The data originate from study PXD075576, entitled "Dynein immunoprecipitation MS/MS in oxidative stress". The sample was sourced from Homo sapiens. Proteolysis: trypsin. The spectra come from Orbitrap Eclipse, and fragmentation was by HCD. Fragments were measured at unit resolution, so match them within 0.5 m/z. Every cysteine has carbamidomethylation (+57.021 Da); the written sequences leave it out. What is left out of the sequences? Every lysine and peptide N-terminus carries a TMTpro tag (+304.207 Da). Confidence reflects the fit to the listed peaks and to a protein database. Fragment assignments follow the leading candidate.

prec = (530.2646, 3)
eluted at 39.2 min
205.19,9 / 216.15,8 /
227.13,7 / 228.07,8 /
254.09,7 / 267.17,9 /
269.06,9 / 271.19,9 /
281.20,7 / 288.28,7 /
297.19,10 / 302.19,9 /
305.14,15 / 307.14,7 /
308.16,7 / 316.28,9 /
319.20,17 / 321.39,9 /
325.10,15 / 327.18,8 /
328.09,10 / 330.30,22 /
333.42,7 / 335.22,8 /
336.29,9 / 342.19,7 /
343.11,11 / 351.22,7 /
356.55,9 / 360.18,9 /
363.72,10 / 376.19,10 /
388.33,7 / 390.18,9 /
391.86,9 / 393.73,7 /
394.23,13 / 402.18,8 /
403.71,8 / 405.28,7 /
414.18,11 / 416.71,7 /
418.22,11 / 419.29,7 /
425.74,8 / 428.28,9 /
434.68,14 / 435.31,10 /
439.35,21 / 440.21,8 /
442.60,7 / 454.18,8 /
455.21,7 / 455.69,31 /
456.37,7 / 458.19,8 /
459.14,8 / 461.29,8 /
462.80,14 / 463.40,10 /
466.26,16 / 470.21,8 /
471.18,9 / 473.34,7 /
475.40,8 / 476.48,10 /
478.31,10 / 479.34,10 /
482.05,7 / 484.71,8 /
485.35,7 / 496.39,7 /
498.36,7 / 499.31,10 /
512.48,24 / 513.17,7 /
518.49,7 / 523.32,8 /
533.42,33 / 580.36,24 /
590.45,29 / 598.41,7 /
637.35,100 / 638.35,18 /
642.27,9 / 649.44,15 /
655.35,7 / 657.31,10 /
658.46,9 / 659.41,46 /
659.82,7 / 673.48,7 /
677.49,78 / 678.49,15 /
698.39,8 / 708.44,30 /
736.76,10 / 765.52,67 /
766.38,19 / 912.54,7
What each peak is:
| m/z | ion |
|---|---|
| 466.26 | y4 |
| 523.32 | y5 +G |
| 580.36 | y6 +G |
| 637.35 | y7 +G |
| 708.44 | y8 +A |
| 765.52 | y9 +G |
| 912.54 | y10 +F |
| 533.42 | b4 |
| 590.45 | b5 +G |
| 677.49 | b6 +S |
| 302.19 | y3-NH3 |
| 659.41 | b6-H2O |
| 649.44 | a6 |
| 319.20 | y3 or y7^2 |
| 638.35 | y7 isotope |
| 678.49 | b6 isotope |
| 766.38 | y9 isotope |
Ranked matches:
#1 GGGGGSFGAGGGFGSR 99%
Mods: only the fixed ones; Monoisotopic mass: 1587.7715 Da; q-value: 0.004; Source protein: Keratin, type II cytoskeletal 1 (KRT1, P04264); Protein's organism: Homo sapiens